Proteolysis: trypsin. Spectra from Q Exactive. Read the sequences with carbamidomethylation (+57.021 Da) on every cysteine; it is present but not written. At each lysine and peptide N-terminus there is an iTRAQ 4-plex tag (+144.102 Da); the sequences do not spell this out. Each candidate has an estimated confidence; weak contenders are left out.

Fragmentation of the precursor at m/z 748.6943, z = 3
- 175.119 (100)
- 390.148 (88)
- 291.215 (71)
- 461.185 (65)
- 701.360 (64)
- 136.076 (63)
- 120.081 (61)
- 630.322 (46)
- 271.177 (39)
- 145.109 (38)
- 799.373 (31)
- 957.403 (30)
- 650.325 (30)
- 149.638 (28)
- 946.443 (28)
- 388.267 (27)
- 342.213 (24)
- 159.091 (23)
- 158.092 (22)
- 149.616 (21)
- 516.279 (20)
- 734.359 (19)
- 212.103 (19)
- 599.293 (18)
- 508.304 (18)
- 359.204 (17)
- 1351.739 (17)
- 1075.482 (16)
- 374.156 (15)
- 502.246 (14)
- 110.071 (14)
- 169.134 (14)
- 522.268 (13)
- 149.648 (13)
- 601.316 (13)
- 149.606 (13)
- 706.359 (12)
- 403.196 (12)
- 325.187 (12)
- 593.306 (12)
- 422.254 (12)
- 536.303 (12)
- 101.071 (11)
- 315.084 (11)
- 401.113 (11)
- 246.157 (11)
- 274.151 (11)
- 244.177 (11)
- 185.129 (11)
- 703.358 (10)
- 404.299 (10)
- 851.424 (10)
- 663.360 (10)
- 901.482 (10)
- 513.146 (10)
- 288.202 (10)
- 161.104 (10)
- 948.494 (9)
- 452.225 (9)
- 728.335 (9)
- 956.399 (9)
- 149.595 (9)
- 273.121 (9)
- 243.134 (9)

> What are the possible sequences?
EELNAISGPNEFAEFYNR - very strong, 99%

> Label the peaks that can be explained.
175.119,y1
452.225,y3
599.293,y4
728.335,y5
799.373,y6
946.443,y7
1075.482,y8
274.151,b1
403.196,b2
516.279,b3
630.322,b4
701.360,b5
901.482,b7
158.092,y1-NH3
246.157,a1
120.081,immonium F
136.076,immonium Y
145.109,intact tag

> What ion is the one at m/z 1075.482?
m/z 1075.482 is assigned as y8, that is, the last 8 residues (EFAEFYNR), charge 1+.